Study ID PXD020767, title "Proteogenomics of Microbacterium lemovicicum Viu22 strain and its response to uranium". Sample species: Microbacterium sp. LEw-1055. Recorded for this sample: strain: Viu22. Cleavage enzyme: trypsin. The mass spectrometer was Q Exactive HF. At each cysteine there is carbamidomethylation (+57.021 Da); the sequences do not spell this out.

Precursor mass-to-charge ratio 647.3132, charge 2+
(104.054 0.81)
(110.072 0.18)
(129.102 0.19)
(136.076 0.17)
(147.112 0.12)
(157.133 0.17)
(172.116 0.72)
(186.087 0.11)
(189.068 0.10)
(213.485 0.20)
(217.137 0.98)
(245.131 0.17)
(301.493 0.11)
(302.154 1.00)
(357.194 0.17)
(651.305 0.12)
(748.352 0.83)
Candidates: {"MLGMLPGMGQMK": "90%"}
Intensity explained: 72%
Neutral mass: 1292.612 Da
Peak labels: {"104.054": "M immonium", "129.102": "y1-H2O", "147.112": "y1", "186.087": "internal GQ", "189.068": "internal GM", "217.137": "a2", "245.131": "b2", "302.154": "b3", "651.305": "y6", "748.352": "y7"}